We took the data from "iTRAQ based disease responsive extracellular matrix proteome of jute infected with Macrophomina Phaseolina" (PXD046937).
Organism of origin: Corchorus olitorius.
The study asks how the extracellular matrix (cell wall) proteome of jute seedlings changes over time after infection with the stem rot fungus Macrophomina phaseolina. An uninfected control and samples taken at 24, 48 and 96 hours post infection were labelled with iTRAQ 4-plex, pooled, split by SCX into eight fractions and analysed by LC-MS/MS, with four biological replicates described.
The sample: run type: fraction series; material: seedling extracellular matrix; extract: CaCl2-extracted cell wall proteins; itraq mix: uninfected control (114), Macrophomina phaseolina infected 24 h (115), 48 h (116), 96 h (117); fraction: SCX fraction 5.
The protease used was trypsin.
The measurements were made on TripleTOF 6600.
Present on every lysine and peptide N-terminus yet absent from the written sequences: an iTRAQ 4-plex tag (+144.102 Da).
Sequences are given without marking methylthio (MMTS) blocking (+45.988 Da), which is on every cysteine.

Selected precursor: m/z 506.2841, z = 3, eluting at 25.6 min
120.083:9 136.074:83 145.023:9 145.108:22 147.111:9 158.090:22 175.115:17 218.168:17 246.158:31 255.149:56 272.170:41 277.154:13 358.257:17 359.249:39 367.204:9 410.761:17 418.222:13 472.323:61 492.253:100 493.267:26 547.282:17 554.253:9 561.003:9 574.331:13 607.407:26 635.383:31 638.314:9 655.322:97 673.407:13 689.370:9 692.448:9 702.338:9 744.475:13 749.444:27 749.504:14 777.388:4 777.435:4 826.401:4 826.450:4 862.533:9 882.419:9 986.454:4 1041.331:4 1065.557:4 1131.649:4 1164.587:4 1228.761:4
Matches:
#1 TLLYGGIYGYPR (0.99)
Mods: only the fixed ones
Elemental formula: C70[13C]3H109N16[15N]O18
Calculated mass: 1515.8207 Da
Error: +6.4 ppm
Intensity explained: 72%
Interpreted peaks:
136.074,imm. Y
145.108,tag ion
158.090,y_1-NH3
175.115,y_1
218.168,a_1
246.158,b_1
255.149,y_2-NH3
272.170,y_2
277.154,int LY
359.249,b_2
418.222,y_3-NH3
472.323,b_3
492.253,y_4
635.383,b_4
638.314,y_5-NH3
655.322,y_5
749.444,b_6
862.533,b_7
882.419,y_8